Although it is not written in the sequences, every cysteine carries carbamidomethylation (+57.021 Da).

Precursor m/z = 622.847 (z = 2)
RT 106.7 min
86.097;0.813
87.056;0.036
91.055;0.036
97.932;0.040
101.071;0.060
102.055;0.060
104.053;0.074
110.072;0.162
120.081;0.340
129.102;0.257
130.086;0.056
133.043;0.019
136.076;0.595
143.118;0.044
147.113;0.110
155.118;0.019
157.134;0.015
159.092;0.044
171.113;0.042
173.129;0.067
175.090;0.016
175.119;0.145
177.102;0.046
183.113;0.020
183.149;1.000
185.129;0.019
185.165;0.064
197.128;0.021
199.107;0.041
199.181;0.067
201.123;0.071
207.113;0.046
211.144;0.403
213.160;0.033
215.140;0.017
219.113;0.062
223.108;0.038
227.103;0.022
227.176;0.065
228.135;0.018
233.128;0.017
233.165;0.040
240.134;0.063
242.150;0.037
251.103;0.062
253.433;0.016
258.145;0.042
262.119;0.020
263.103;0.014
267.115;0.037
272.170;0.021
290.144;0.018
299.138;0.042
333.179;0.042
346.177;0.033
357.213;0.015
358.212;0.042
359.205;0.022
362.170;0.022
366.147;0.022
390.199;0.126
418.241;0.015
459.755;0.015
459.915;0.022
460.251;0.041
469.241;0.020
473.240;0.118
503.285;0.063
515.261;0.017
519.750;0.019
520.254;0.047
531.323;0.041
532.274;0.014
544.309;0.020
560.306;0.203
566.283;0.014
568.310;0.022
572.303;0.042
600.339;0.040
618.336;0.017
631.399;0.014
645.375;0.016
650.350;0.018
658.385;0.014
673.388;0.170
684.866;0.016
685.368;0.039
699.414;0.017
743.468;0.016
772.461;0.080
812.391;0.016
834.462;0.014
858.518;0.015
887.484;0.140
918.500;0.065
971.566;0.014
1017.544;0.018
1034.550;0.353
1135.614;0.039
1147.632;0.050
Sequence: PIFDVIGLGGEK
Estimated confidence: firm, 99%
Formula: C58H93N13O17
Calculated mass: 1243.6812 Da
Cleavages seen: 10 of 11
Source protein: Actin-related protein 10 (NEMVEDRAFT_v1g51191, A7S805)
Position in protein: 2-13
Organism: Nematostella vectensis
Measured neutral mass: 1243.679 Da
Residues whose order the peaks leave open: G10-E11
Annotated peaks:
| m/z | ion |
|---|---|
| 86.10 | immonium L/I |
| 102.06 | immonium E |
| 120.08 | immonium F |
| 129.10 | y1-H2O |
| 130.09 | y1-NH3 |
| 143.12 | internal IG-CO |
| 147.11 | y1 |
| 171.11 | internal IG |
| 183.15 | a2 |
| 185.17 | internal VI-CO |
| 211.14 | b2 |
| 213.16 | internal VI |
| 228.14 | internal GLG |
| 258.15 | y2-H2O |
| 263.10 | internal FD |
| 333.18 | y3 |
| 358.21 | b3 |
| 362.17 | internal FDV |
| 390.20 | y4 |
| 473.24 | b4 |
| 503.29 | y5 |
| 544.31 | a5 |
| 560.31 | y6 |
| 572.30 | b5 |
| 673.39 | y7 |
| 772.46 | y8 |
| 887.48 | y9 |
| 1034.55 | y10 |
| 1147.63 | y11 |

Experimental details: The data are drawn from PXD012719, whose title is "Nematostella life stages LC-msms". The sample was obtained from Nematostella vectensis. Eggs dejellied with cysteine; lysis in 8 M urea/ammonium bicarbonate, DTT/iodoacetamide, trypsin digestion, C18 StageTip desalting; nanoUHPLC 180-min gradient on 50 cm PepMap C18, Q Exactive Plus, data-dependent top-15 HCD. Enzyme used for proteolysis: trypsin. Ions fragmented via HCD.